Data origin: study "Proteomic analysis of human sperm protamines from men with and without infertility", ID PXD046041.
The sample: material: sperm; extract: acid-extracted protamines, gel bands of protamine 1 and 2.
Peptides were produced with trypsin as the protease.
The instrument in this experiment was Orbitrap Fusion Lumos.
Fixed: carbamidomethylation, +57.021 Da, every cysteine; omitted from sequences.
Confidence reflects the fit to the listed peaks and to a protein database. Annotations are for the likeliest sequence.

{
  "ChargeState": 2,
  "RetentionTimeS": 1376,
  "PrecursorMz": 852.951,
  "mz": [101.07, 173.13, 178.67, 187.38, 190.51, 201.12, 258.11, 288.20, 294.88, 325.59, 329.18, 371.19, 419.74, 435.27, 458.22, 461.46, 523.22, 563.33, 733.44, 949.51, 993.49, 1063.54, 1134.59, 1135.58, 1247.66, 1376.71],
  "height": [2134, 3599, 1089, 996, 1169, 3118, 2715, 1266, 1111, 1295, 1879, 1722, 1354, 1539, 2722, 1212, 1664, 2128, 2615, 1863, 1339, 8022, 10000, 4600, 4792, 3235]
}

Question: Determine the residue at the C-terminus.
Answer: Arginine (R).

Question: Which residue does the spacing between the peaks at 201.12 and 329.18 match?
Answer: Delta = 128.06; match: glutamine (Q) (residue mass 128.06).

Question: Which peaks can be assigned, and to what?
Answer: Imm-Q at 101.07 | a2 at 173.13 | b2 at 201.12 | int(QE) at 258.11 | y2 at 288.20 | b3 at 329.18 | int(LQE) at 371.19 | y3 at 435.27 | b4 at 458.22 | y4 at 563.33 | y6 at 733.44 | y8 at 949.51 | y9 at 1063.54 | y10 at 1134.59 | y11 at 1247.66 | y12 at 1376.71

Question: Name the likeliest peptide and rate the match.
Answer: SLQELANSEAVQFLR
Estimated probability: 0.99
Could also be: -